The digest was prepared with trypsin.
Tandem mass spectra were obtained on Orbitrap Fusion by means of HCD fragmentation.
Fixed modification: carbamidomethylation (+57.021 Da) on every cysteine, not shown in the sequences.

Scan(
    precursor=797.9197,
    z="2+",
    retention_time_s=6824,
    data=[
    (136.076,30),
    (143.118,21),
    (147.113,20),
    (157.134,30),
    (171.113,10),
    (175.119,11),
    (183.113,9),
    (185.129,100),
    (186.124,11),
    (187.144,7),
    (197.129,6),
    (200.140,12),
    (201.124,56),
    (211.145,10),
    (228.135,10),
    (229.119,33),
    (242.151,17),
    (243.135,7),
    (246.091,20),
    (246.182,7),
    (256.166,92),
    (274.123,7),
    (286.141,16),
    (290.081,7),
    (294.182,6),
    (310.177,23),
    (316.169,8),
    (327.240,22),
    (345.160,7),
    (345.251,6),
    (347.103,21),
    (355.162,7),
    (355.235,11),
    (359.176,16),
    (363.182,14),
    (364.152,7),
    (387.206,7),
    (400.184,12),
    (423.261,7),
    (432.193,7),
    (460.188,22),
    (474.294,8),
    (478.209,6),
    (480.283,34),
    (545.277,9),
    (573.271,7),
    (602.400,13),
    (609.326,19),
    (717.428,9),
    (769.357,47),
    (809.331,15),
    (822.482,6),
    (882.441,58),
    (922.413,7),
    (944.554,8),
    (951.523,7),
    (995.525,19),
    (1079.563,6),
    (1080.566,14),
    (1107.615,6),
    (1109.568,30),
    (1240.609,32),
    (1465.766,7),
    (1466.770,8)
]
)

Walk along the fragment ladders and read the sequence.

With m/z 797.9197 and charge 2+, the precursor has a neutral mass of 1593.825 Da.

y fragments, read from the C-terminus, starting with one water and one proton (19.018):
y1 147.113: +128.095 = K
y2 310.177: +163.064 = Y
y3 423.261: +113.084 = L/I
y4 480.283: +57.022 = G
y5 609.326: +129.043 = E
y6 769.357: +160.031 = C(+57.02)
y7 882.441: +113.084 = L/I
y8 995.525: +113.084 = L/I
y9 1109.568: +114.043 = N
y10 1240.609: +131.041 = M
From the last y ion to the intact peptide (MH+): 354.22 = a gap, left open

b-ion ladder, read starting at the N-terminus, from a single proton (1.007):
b2 185.129: +184.122 = a gap (could be A + L/I, in either order)
b3 256.166: +71.037 = A
b4 355.235: +99.069 = V

The steps fix <184.122>AVMNLLCEGLYK, where a mass stands for residues that they leave open. Leu and Ile weigh the same, so both are written L.

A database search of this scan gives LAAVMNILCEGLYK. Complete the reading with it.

184.122 Da is LA, whose residues add up to 184.121.
Total: 1593.826 Da calculated, 1593.825 Da from the precursor.

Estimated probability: 99%
Assigned peaks:
147.113  y1
310.177  y2
423.261  y3
480.283  y4
609.326  y5
769.357  y6
882.441  y7
995.525  y8
1109.568  y9
1240.609  y10
185.129  b2
256.166  b3
355.235  b4
157.134  a2
327.240  a4
143.118  int AV-CO
171.113  int AV
200.140  int NI-CO
228.135  int NI
242.151  int AAV
246.091  int MN
274.123  int LC
290.081  int CE
345.160  int VMN
347.103  int CEG
359.176  int MNI
387.206  int ILC
460.188  int LCEG
136.076  imm. Y
Likely co-fragmented peptide: DLGNIEEAYIEVVK, 2+, precursor 796.42. Ions: b2 229.119, y2 246.182, b3 286.141, y3 345.251, b4 400.184, y4 474.294, y9 1079.563